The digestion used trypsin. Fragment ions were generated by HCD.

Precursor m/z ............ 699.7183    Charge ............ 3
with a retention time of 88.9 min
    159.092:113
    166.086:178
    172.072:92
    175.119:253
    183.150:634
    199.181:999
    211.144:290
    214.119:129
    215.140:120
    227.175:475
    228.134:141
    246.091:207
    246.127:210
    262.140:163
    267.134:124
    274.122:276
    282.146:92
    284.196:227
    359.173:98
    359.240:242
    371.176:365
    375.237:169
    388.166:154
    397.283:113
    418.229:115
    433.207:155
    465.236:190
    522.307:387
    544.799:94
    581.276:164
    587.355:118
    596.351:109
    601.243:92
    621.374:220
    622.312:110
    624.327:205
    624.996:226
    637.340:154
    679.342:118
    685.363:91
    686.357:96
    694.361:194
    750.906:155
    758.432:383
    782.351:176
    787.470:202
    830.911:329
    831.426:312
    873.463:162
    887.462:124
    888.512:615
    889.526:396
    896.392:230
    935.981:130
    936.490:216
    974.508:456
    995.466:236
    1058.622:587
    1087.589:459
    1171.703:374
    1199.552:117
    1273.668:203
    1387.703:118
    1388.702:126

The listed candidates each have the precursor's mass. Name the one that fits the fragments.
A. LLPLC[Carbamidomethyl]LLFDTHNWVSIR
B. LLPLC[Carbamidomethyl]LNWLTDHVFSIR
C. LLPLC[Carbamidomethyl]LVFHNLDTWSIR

B, namely LLPLC[Carbamidomethyl]LNWLTDHVFSIR.

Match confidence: very strong
Fragment annotation: 199.18 (a2), 227.18 (b2), 1087.59 (y9), 974.51 (y8), 522.31 (y4), 758.43 (y6), 371.18 (internal-PLC[Carbamidomethyl]), 830.91 (y13(2+)), 175.12 (y1), 621.37 (y5), 936.49 (y15(2+) iso1), 624.33 (y15(3+)), 1273.67 (y10), 694.36 (y11(2+)), 375.24 (y3), 873.46 (y7), 750.91 (y12(2+)), 637.34 (y10(2+)), 388.17 (internal-C[Carbamidomethyl]LN), 935.98 (y15(2+)), 1388.70 (y11 iso1), 887.46 (y14(2+)), 1387.70 (y11), 159.09 (imm W), 685.36 (y11-H2O(2+))